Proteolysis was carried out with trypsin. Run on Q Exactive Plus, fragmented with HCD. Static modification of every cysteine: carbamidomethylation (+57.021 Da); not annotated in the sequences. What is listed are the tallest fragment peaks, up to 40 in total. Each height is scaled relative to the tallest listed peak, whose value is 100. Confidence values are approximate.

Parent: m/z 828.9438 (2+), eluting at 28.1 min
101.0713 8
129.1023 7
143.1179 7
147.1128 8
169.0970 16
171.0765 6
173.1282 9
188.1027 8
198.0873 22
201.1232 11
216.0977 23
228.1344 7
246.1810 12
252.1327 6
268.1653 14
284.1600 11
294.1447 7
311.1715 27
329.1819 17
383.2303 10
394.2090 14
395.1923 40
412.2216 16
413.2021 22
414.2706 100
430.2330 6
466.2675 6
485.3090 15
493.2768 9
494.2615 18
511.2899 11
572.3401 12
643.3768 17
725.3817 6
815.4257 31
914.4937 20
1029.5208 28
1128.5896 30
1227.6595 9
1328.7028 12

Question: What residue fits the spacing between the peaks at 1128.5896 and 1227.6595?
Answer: The two peaks differ by 99.0699; this matches valine (V), residue mass 99.0684.

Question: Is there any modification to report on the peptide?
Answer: No, nothing to report.

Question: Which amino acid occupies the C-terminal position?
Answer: That is lysine (K).

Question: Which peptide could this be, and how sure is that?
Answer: QSITVVDVGDASAPAVK
Chance of being right: 99%

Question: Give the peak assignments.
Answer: y1 at 147.1128 | y2 at 246.1810 | y4 at 414.2706 | y5 at 485.3090 | y6 at 572.3401 | y7 at 643.3768 | y9 at 815.4257 | y10 at 914.4937 | y11 at 1029.5208 | y12 at 1128.5896 | y13 at 1227.6595 | y14 at 1328.7028 | b2 at 216.0977 | b3 at 329.1819 | b4 at 430.2330 | y1-H2O at 129.1023 | b2-H2O at 198.0873 | b3-H2O at 311.1715 | b4-H2O at 412.2216 | b4-NH3 at 413.2021 | b5-H2O at 511.2899 | b7-H2O at 725.3817 | a1 at 101.0713 | a2 at 188.1027 | internal AP at 169.0970 | internal SI-CO at 173.1282 | internal SI at 201.1232 | internal PAV at 268.1653

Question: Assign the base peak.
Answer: The peak at m/z 414.2706 comes from y4, that is, the last 4 residues (PAVK), charge 1+.

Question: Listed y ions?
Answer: y1, y2, y4, y5, y6, y7, y9, y10, y11, y12, y13 and y14.

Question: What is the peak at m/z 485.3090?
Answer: The identity of the m/z 485.3090 peak is y5: the last 5 residues (APAVK), charge 1+.

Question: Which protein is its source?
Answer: Phosphate ABC transporter permease (A1356_12150, A0AA91I671, Methylomonas koyamae), residues 266 to 282 (shared; other genes: 1).